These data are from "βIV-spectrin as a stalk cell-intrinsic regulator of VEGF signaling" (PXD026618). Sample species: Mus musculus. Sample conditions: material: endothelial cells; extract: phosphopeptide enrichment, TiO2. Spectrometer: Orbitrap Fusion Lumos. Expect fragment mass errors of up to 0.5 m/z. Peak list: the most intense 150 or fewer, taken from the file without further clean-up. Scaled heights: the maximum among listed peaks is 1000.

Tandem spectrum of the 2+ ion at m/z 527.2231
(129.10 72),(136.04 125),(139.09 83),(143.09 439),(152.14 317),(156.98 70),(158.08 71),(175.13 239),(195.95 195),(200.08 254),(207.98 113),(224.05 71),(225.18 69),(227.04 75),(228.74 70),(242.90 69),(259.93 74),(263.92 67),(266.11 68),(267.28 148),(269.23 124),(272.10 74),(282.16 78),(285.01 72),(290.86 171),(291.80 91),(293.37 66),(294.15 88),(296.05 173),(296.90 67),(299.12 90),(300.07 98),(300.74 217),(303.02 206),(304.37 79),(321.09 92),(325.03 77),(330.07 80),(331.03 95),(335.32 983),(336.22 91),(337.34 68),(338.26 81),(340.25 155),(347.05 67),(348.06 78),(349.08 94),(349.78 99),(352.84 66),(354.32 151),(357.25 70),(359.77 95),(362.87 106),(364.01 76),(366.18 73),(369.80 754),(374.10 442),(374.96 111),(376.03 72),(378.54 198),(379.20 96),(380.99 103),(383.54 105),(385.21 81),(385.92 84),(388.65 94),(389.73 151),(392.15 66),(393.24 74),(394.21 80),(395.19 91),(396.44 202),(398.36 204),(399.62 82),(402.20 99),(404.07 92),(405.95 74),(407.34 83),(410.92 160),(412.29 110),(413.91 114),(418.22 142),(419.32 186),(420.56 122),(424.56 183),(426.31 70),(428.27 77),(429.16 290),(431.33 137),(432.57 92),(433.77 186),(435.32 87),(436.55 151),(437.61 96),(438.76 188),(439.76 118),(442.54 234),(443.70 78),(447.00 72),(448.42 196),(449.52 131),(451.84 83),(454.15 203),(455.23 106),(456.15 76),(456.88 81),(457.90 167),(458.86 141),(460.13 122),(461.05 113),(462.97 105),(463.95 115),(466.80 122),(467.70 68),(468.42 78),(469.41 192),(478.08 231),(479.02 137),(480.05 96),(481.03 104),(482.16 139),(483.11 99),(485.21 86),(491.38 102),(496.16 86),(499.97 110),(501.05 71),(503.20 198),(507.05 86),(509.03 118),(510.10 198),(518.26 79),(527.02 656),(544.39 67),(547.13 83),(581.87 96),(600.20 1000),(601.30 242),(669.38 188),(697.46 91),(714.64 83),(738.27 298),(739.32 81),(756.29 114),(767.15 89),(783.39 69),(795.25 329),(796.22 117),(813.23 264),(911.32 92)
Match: AAGSS[Phospho]PEAGAR [good]
Molecular formula: C38H65N14O19P | Precursor error: +2.7 ppm | Matched intensity: 23% | Bonds covered: 8 of 10 | Protein: Disintegrin and metalloproteinase domain-containing protein 19 (Adam19, O35674) | Neutral mass: 1052.432 Da
Labelled peaks: 143.09 b2, 156.98 y1-H2O, 158.08 y1-NH3, 175.13 y1, 200.08 b3, 303.02 y3, 335.32 y7-H3PO4 2+, 357.25 y4-NH3, 374.10 y4, 374.96 y4 iso1, 454.15 b5, 503.20 y5, 600.20 y6, 601.30 y6 iso1, 669.38 y7-H3PO4, 756.29 y8-H3PO4, 767.15 y7, 911.32 y9